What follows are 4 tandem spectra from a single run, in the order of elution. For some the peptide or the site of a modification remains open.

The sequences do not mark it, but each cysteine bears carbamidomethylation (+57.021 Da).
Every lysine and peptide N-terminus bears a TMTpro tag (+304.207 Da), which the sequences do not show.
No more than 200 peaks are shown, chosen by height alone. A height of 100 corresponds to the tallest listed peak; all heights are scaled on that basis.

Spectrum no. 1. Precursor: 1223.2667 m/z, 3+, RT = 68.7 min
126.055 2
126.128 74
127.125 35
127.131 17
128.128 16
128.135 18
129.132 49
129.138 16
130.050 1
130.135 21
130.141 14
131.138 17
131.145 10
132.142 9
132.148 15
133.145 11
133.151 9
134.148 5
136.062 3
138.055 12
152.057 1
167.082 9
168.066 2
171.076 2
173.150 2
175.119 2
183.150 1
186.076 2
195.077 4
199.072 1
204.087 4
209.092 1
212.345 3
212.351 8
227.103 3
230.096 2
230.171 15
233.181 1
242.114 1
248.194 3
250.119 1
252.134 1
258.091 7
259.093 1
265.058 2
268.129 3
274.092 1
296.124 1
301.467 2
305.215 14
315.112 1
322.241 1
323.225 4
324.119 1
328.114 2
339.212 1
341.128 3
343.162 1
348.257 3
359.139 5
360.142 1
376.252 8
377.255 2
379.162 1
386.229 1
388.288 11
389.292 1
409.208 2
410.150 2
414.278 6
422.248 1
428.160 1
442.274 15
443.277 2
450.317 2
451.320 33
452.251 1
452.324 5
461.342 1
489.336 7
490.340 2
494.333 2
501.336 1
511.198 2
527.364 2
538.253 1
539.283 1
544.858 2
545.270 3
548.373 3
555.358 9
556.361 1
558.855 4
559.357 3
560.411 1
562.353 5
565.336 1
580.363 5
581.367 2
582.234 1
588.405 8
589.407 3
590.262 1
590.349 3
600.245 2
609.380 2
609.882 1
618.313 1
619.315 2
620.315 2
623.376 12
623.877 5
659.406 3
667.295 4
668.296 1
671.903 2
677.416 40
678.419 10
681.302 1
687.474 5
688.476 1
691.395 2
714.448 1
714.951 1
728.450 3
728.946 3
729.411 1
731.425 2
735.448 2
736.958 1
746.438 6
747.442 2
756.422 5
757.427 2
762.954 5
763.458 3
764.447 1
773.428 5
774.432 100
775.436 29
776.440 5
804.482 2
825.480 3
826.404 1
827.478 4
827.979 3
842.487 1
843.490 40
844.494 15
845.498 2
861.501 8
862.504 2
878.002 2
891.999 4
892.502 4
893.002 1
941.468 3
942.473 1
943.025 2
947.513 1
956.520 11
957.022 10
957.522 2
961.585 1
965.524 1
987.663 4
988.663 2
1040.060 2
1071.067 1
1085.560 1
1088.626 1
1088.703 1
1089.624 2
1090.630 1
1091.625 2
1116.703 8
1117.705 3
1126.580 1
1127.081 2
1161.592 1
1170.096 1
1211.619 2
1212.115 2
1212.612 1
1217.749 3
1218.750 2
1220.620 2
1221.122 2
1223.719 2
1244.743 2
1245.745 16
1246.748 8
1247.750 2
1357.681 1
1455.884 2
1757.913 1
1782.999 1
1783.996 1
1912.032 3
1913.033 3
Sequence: HIKEEPLS[Phospho]EEEPCTSTAVPS[Phospho]PEK at M+1
P(correct): 0.98
Protein: Nucleolar protein 58 (Nop58, Q6DFW4)
Protein positions: 502-524
Residues the ladder does not order: S8-V18, P19-S20
Fragment ions: y1 451.320, y2 580.363, y3 677.416, y3(2+) 339.212, y5 941.468, b1 442.274, b2 555.358, b3 987.663, b3(2+) 494.333, b4 1116.703, b4(2+) 558.855, b5 1245.745, b5(2+) 623.376, b6(2+) 671.903, b7 1455.884, b7(2+) 728.450, y2-H2O 562.353, y3-H2O 659.406, y4-H3PO4 746.438, y4-H2O 826.404, y5-H3PO4 843.490, y5-H3PO4(2+) 422.248, b8-H3PO4(2+) 762.954, b9-H3PO4(2+) 827.478, b10-H3PO4 1782.999, b10-H3PO4(2+) 891.999, b11-H3PO4 1912.032, b11-H3PO4(2+) 956.520, a1 414.278, a2 527.364, a4 1088.703, a5 1217.749, int EP-H2O 209.092, int EP 227.103, int PC-CO 230.096, int PC 258.091, int EE 259.093, int PS[Phospho] 265.058, int PCT-H2O 341.128, int PCT 359.139, int KEE 691.395, int IKEE 804.482, intact tag 305.215, reporter ion 126.128, reporter ion 127.125, reporter ion 127.131, reporter ion 128.128, reporter ion 128.135, reporter ion 129.132, reporter ion 129.138, reporter ion 130.135, reporter ion 130.141, reporter ion 131.138, reporter ion 131.145, reporter ion 132.142, reporter ion 132.148, reporter ion 133.145, reporter ion 133.151, reporter ion 134.148, int PCT+i 360.142, b1+i 443.277, y1+i 452.324, b2+i 556.361, b4(2+)+i 559.357, y2+i 581.367, b5(2+)+i 623.877, y3+i 678.419, b7(2+)+i 728.946, y4-H3PO4+i 747.442, b8-H3PO4(2+)+i 763.458, b9-H3PO4(2+)+i 827.979, y5-H3PO4+i 844.494, y5-H3PO4+2i 845.498, b10-H3PO4(2+)+i 892.502, b10-H3PO4(2+)+2i 893.002, y5+i 942.473, b11-H3PO4(2+)+i 957.022, b11-H3PO4(2+)+2i 957.522, b3+i 988.663, b4+i 1117.705, a5+i 1218.750, b5+i 1246.748, b5+2i 1247.750, b10-H3PO4+i 1783.996, b11-H3PO4+i 1913.033

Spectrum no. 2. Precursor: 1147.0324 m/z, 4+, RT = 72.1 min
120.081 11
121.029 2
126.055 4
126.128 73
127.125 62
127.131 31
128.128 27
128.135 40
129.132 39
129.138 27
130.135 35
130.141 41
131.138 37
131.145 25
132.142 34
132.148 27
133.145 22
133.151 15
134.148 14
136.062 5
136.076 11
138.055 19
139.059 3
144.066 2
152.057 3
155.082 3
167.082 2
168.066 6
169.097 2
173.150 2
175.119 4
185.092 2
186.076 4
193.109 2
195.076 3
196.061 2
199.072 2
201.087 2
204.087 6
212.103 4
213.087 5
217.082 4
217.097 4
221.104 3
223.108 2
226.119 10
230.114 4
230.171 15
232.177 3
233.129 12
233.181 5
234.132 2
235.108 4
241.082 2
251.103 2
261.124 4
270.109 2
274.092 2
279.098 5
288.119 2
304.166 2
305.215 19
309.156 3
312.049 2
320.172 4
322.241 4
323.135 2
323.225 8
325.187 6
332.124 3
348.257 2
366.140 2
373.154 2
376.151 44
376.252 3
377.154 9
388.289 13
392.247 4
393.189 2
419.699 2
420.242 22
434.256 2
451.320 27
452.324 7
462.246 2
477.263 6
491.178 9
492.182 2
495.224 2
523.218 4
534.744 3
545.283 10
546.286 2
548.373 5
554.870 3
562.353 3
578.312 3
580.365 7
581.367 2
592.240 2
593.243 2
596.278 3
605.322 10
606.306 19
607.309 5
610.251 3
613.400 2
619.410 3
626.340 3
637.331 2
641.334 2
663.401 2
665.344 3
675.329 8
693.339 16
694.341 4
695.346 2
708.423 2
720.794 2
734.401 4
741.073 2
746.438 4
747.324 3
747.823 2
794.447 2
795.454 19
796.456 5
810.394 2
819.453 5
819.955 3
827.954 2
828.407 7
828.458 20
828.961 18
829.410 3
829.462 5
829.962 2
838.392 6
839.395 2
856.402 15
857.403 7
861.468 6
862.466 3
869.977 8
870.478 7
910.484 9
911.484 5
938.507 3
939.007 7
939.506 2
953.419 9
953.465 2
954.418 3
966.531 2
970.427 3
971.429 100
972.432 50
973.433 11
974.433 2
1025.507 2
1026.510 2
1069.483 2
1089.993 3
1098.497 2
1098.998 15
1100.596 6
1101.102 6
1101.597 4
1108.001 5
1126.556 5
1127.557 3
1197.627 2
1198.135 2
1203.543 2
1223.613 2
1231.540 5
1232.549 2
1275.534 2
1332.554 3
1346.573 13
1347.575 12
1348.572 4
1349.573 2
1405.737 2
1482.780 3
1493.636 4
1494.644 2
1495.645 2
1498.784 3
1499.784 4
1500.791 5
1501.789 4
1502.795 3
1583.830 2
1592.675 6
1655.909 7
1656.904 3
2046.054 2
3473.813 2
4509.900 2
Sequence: DGESYDPYDFSEAETQM[Oxidation]PQVHT[Phospho]PKTDDSQEK at M+2
P(correct): 0.99
Protein: DNA replication licensing factor MCM3 (Mcm3, P25206)
Protein positions: 698-728
Residues the ladder does not order: P7-Y8, S11-T22, P23-K24
Fragment ions: y1 451.320, y2 580.365, y3 708.423, y4 795.454, y5 910.484, y6 1025.507, y7 1126.556, y9 1655.909, y9(2+) 828.458, b1 420.242, b2 477.263, b3 606.306, b4 693.339, b5 856.402, b6 971.429, b8 1231.540, b9 1346.573, b10 1493.636, y2-H2O 562.353, y9-H2O(2+) 819.453, y10-H3PO4(2+) 869.977, y11-H3PO4(2+) 938.507, y14-H3PO4(2+) 1100.596, b4-H2O 675.329, b5-H2O 838.392, b6-H2O 953.419, a1 392.247, a3 578.312, a4 665.344, a5 828.407, a8 1203.543, int DP-CO 185.092, int ES-H2O 199.072, int EA 201.087, int TQ-H2O 212.103, int DP 213.087, int ES 217.082, int FS-H2O 217.097, int SY-CO 223.108, int PQ 226.119, int TQ 230.114, int PY-CO 233.129, int FS 235.108, int SY 251.103, int PY 261.124, int SEA-H2O 270.109, int YD 279.098, int SEA 288.119, int PQV 325.187, int QM[Oxidation]P 373.154, int YDP 376.151, int PQVH 462.246, int DPYD 491.178, int PYDF 523.218, int PYDFS 610.251, int PKTD 746.438, int PKTDD 861.468, imm(F) 120.081, imm(Y) 136.076, intact tag 305.215, reporter ion 126.128, reporter ion 127.125, reporter ion 127.131, reporter ion 128.128, reporter ion 128.135, reporter ion 129.132, reporter ion 129.138, reporter ion 130.135, reporter ion 130.141, reporter ion 131.138, reporter ion 131.145, reporter ion 132.142, reporter ion 132.148, reporter ion 133.145, reporter ion 133.151, reporter ion 134.148, int PY-CO+i 234.132, int YDP+i 377.154, y1+i 452.324, int DPYD+i 492.182, y2+i 581.367, b3+i 607.309, b4+i 694.341, b4+2i 695.346, y4+i 796.456, y9-H2O(2+)+i 819.955, y9(2+)+i 828.961, a5+i 829.410, y9(2+)+2i 829.462, y9(2+)+3i 829.962, b5-H2O+i 839.395, b5+i 857.403, int PKTDD+i 862.466, y10-H3PO4(2+)+i 870.478, y5+i 911.484, y11-H3PO4(2+)+i 939.007, y11-H3PO4(2+)+2i 939.506, b6-H2O+i 954.418, b6+i 972.432, b6+2i 973.433, b6+3i 974.433, y6+i 1026.510, y14-H3PO4(2+)+i 1101.102, y14-H3PO4(2+)+2i 1101.597, y7+i 1127.557, b8+i 1232.549, b9+i 1347.575, b9+2i 1348.572, b9+3i 1349.573, b10+i 1494.644, b10+2i 1495.645, y9+i 1656.904

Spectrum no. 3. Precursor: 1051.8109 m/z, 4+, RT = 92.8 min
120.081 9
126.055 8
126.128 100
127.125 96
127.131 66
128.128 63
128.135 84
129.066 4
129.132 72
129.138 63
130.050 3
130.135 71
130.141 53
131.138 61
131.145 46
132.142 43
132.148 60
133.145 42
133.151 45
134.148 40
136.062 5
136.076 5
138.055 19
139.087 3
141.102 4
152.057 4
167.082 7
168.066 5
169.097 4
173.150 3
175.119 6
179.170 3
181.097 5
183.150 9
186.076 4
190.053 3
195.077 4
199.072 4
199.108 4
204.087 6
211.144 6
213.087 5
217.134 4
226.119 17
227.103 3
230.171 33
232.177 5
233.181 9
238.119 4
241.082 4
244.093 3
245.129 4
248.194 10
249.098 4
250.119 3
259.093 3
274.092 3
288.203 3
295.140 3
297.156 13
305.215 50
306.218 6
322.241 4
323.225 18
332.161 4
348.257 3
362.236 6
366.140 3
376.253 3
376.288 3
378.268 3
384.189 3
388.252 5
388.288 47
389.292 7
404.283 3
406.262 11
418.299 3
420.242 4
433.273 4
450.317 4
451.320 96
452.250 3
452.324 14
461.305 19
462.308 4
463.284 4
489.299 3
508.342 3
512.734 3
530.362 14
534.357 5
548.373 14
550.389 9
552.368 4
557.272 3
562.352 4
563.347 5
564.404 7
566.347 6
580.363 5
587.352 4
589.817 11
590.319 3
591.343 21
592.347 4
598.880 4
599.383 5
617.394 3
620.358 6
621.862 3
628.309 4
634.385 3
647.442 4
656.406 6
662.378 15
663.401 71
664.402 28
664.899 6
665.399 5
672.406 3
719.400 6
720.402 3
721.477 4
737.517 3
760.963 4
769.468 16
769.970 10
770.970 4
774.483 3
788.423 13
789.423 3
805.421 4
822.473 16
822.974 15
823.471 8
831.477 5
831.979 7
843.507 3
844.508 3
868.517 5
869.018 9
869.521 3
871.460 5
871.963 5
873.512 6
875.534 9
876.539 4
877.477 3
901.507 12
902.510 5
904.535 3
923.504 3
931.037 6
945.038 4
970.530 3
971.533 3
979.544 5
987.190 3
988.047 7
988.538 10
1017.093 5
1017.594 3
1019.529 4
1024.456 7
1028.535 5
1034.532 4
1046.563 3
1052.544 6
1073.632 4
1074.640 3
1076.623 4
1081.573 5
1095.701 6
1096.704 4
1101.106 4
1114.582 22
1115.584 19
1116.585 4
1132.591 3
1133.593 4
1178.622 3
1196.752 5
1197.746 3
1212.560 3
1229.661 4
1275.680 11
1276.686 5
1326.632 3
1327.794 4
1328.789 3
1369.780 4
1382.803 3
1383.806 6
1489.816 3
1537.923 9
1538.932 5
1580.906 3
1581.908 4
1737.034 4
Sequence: TGQAGS[Phospho]LSGS[Phospho]PKPFSPQAPTPIMTKPDK at M+2
P(correct): 0.40
Alternative assignments: TGQAGS[Phospho]LSGSPKPFS[Phospho]PQAPTPIMTKPDK at M+2, probability 0.35; TGQAGSLSGS[Phospho]PKPFS[Phospho]PQAPTPIMTKPDK at M+2, probability 0.15
Protein: Protein kinase C binding protein 1 (Zmynd8, Q80Y82)
Protein positions: 505-532
Fragment ions (top candidate): y1 451.320, y2 566.347, y3 663.401, y4 1095.701, y5 1196.752, y5(2+) 598.880, y6 1327.794, y8 1537.923, y8(2+) 769.468, y10(2+) 868.517, b1 406.262, b2 463.284, b3 591.343, b4 662.378, b5 719.400, b6-H3PO4 788.423, b7-H3PO4 901.507, b8-H3PO4 988.538, b10-H3PO4 1212.560, b12-H3PO4(2+) 871.460, a1 378.268, a3 563.347, a4 634.385, int PQA 297.156, int PFS 332.161, int SPQA 384.189, int PFSPQ 557.272, int PFSPQA 628.309, int MTK 665.399, int PKPF 774.483, int PIMTK 875.534, imm(F) 120.081, intact tag 305.215, reporter ion 126.128, reporter ion 127.125, reporter ion 127.131, reporter ion 128.128, reporter ion 128.135, reporter ion 129.132, reporter ion 129.138, reporter ion 130.135, reporter ion 130.141, reporter ion 131.138, reporter ion 131.145, reporter ion 132.142, reporter ion 132.148, reporter ion 133.145, reporter ion 133.151, reporter ion 134.148, intact tag+i 306.218, y1+i 452.324, b3+i 592.347, y5(2+)+i 599.383, y3+i 664.402, b5+i 720.402, y8(2+)+i 769.970, b6-H3PO4+i 789.423, y10(2+)+i 869.018, y10(2+)+2i 869.521, b12-H3PO4(2+)+i 871.963, int PIMTK+i 876.539, b7-H3PO4+i 902.510, y4+i 1096.704, y5+i 1197.746, y6+i 1328.789, y8+i 1538.932

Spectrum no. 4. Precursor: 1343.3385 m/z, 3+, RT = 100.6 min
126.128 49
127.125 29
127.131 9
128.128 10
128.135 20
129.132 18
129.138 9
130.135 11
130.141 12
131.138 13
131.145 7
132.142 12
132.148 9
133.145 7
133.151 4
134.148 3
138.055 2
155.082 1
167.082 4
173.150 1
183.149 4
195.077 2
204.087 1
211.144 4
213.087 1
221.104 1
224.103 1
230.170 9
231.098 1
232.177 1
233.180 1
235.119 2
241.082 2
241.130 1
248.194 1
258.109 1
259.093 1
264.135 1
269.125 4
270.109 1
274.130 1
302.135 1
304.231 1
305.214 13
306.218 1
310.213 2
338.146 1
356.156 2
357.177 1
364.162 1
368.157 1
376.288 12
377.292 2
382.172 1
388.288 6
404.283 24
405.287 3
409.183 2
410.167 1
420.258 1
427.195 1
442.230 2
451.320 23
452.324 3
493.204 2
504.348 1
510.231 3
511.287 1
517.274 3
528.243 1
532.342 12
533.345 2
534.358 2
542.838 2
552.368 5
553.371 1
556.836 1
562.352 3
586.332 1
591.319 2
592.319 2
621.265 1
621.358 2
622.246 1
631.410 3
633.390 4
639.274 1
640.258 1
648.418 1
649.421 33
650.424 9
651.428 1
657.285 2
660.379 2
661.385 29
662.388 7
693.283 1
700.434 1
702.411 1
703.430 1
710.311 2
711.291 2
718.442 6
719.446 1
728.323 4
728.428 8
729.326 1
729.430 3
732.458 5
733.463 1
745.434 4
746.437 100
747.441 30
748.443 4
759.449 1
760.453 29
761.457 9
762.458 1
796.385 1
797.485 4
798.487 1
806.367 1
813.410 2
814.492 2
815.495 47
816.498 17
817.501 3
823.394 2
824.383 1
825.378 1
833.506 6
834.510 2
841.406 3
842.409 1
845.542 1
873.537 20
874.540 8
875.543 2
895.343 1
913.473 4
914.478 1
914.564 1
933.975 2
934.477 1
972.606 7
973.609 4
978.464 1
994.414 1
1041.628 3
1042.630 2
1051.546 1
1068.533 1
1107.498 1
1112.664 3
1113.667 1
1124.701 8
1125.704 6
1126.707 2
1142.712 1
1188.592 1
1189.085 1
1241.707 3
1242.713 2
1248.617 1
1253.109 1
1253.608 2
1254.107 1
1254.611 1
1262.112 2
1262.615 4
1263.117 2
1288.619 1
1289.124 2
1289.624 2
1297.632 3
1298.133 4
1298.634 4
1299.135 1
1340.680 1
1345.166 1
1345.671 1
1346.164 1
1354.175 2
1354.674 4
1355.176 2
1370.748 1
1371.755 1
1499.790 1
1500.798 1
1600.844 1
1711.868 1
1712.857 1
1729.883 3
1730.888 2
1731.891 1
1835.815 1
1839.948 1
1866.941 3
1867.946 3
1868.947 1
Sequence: VQEVLVS[Phospho]AEEETEHPGNSATEALPLVPS[Phospho]PTK at M+1
P(correct): 0.98
Protein: Hemogen (Hemgn, Q9ERZ0)
Protein positions: 97-127
Residues the ladder does not order: S7-V26, P27-S28
Fragment ions: y1 451.320, y2 552.368, y3 649.421, y5 913.473, b1 404.283, b2 532.342, b3 661.385, b4 760.453, b5 873.537, b6 972.606, y2-H2O 534.358, y3-H2O 631.410, y4-H3PO4 718.442, y5-H3PO4 815.495, y6-H3PO4 914.564, y8-H3PO4 1124.701, b7-H3PO4 1041.628, b8-H3PO4 1112.664, b9-H3PO4 1241.707, b10-H3PO4 1370.748, b11-H3PO4 1499.790, b12-H3PO4 1600.844, b13-H3PO4 1729.883, b14-H3PO4 1866.941, b14-H3PO4(2+) 933.975, b21-H3PO4(2+) 1262.112, b22-H3PO4(2+) 1297.632, b23-H3PO4(2+) 1354.175, a1 376.288, a2 504.348, a3 633.390, a4 732.458, a5 845.542, int PG 155.082, int LP-CO 183.149, int LP 211.144, int ET-H2O 213.087, int ET 231.098, int HP 235.119, int EE-H2O 241.082, int QE 258.109, int EE 259.093, int PGN 269.125, int ATE 302.135, int PLV 310.213, int PGNS 356.156, int QEV 357.177, int EHP 364.162, int TEH 368.157, int PGNSA 427.195, int PGNSAT 528.243, intact tag 305.214, reporter ion 126.128, reporter ion 127.125, reporter ion 127.131, reporter ion 128.128, reporter ion 128.135, reporter ion 129.132, reporter ion 129.138, reporter ion 130.135, reporter ion 130.141, reporter ion 131.138, reporter ion 131.145, reporter ion 132.142, reporter ion 132.148, reporter ion 133.145, reporter ion 133.151, reporter ion 134.148, intact tag+i 306.218, a1+i 377.292, b1+i 405.287, y1+i 452.324, b2+i 533.345, y2+i 553.371, y3+i 650.424, y3+2i 651.428, b3+i 662.388, y4-H3PO4+i 719.446, a4+i 733.463, b4+i 761.457, b4+2i 762.458, y5-H3PO4+i 816.498, y5-H3PO4+2i 817.501, b5+i 874.540, b5+2i 875.543, y5+i 914.478, b14-H3PO4(2+)+i 934.477, b6+i 973.609, b7-H3PO4+i 1042.630, b8-H3PO4+i 1113.667, y8-H3PO4+i 1125.704, y8-H3PO4+2i 1126.707, b9-H3PO4+i 1242.713, b21-H3PO4(2+)+i 1262.615, b21-H3PO4(2+)+2i 1263.117, b22-H3PO4(2+)+i 1298.133, b22-H3PO4(2+)+2i 1298.634, b22-H3PO4(2+)+3i 1299.135, b23-H3PO4(2+)+i 1354.674, b23-H3PO4(2+)+2i 1355.176, b10-H3PO4+i 1371.755, b11-H3PO4+i 1500.798, b13-H3PO4+i 1730.888, b13-H3PO4+2i 1731.891, b14-H3PO4+i 1867.946, b14-H3PO4+2i 1868.947

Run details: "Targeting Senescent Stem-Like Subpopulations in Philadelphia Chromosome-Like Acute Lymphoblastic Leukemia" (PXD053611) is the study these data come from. The sample was taken from Mus musculus. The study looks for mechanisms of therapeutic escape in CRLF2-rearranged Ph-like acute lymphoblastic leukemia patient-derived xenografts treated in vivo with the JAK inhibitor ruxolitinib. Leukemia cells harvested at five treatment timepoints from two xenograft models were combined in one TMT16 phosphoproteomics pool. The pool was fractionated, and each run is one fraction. Sample details: run type: fraction series; material: leukemia cells from xenograft; health: CRLF2-rearranged Ph-like B-cell acute lymphoblastic leukemia; treatment: ruxolitinib in vivo; extract: TiO2 phosphopeptide enrichment; mixed channels: ruxolitinib 0, 3, 7, 28, 56 days in two xenograft models; fraction: 12. Cleavage enzyme: trypsin. Measured on Q Exactive HF (HCD).